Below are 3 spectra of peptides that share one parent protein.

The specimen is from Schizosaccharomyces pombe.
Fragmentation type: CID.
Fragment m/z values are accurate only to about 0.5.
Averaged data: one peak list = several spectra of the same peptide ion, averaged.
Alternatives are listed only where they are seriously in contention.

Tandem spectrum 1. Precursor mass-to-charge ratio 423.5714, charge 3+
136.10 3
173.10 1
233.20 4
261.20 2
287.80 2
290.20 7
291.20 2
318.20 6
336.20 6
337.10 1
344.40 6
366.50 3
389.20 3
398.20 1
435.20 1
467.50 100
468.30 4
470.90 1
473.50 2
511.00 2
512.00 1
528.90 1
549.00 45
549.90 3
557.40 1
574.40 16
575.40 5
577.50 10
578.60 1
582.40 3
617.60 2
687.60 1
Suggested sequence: DGYVFITGRIK - almost certain, 99%
Ions assigned: 136.10 -> imm Y; 287.80 -> y5 2+; 318.20 -> b3-H2O; 336.20 -> b3; 344.40 -> y6 2+; 467.50 -> y8 2+; 473.50 -> y4; 549.00 -> y9 2+; 574.40 -> y5; 575.40 -> y5 M+1; 577.50 -> y10 2+; 582.40 -> b5; 687.60 -> y6

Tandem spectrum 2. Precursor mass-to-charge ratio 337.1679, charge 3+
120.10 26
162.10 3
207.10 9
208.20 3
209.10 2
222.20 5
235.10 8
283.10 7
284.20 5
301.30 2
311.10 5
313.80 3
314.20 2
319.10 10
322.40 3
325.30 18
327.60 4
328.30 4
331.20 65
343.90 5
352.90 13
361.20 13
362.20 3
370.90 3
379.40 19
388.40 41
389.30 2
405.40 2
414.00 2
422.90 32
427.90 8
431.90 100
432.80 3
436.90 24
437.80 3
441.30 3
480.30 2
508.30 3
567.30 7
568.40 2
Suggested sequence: FSAHSFWK - almost certain, 98%
Ions assigned: 120.10 -> imm F; 207.10 -> a2; 222.20 -> b4 2+; 235.10 -> b2; 331.20 -> prec-H2O 3+; 352.90 -> y5 2+; 379.40 -> y6-H2O 2+; 388.40 -> y6 2+; 431.90 -> y7 2+; 480.30 -> y3; 567.30 -> y4; 568.40 -> y4 M+1

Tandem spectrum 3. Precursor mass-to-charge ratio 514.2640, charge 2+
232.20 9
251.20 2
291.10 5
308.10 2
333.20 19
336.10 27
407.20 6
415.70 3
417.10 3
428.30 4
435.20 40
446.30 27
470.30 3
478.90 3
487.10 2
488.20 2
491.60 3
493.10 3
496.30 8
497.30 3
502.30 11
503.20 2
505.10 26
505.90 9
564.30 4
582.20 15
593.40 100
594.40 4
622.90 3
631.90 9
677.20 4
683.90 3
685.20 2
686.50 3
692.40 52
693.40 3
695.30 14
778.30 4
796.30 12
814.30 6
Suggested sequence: DGYVFITGR - almost certain, 99%
Ions assigned: 232.20 -> y2; 308.10 -> a3; 333.20 -> y3; 336.10 -> b3; 407.20 -> a4; 417.10 -> b4-H2O; 435.20 -> b4; 446.30 -> y4; 505.10 -> prec-H2O 2+; 564.30 -> b5-H2O; 582.20 -> b5; 593.40 -> y5; 594.40 -> y5 M+1; 692.40 -> y6; 693.40 -> y6 M+1; 695.30 -> b6; 778.30 -> b7-H2O; 796.30 -> b7

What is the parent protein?
Oxalate--CoA ligase (pcs60, O74976).

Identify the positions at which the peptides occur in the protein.
FSAHSFWK (237-244), DGYVFITGR (395-403), DGYVFITGRIK (395-405).

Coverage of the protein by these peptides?
4% coverage, from 19 of 512 residues.